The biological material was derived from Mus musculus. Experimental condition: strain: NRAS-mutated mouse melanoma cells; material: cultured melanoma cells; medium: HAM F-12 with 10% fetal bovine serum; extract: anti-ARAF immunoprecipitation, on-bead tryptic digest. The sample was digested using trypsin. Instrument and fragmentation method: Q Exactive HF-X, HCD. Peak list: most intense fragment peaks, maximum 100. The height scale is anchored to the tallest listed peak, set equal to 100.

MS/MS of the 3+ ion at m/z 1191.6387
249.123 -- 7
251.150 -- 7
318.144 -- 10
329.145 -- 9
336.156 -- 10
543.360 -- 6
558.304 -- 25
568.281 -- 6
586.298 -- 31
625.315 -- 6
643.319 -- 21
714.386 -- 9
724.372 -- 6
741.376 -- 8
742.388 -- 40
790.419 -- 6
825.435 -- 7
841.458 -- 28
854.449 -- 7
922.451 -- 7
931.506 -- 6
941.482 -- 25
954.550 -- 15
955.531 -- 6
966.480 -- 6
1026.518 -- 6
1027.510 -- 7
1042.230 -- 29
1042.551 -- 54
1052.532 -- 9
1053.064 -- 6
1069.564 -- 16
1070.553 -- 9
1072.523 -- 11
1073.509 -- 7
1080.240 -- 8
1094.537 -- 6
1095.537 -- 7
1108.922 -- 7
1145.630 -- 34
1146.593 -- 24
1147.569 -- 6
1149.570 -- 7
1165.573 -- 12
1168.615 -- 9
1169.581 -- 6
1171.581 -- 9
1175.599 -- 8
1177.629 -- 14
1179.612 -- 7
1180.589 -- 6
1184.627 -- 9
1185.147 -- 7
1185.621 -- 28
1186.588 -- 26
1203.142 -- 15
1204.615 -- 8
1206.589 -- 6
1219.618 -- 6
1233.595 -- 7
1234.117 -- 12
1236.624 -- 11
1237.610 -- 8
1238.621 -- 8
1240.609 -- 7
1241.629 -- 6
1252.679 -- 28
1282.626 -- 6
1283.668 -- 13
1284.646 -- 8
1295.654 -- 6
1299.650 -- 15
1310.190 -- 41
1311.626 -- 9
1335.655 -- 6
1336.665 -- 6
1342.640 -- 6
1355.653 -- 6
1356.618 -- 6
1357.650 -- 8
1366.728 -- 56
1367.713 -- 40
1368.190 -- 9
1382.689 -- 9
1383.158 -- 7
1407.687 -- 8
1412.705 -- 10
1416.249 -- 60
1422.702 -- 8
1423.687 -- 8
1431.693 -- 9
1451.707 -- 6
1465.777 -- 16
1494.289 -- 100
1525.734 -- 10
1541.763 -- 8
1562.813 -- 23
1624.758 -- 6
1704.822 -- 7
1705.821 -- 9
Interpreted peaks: 543.360: y5, 1145.630: y20++, 1203.142: y21++, 1252.679: y22++, 1310.190: y23++, 1366.728: y24++, 1416.249: y25++, 1465.777: y26++, 1494.289: y27++, 1562.813: y28++, 249.123: b2, 336.156: b3, 586.298: b5, 643.319: b6, 742.388: b7, 841.458: b8, 954.550: b9, 1069.564: b10, 1168.615: b11, 1283.668: b12, 318.144: b3-H2O, 568.281: b5-H2O, 625.315: b6-H2O, 724.372: b7-H2O, 558.304: a5, 1185.621: precursor-H2O+++, 251.150: internal LH
Best hit: TFSLHGVVLDVDSVNELVQVETYLRSEGVLVR
Posterior probability: 0.90
Calculated mass: 3571.8886 Da | Share of listed intensity explained: 48% | Bond coverage: 12 of 31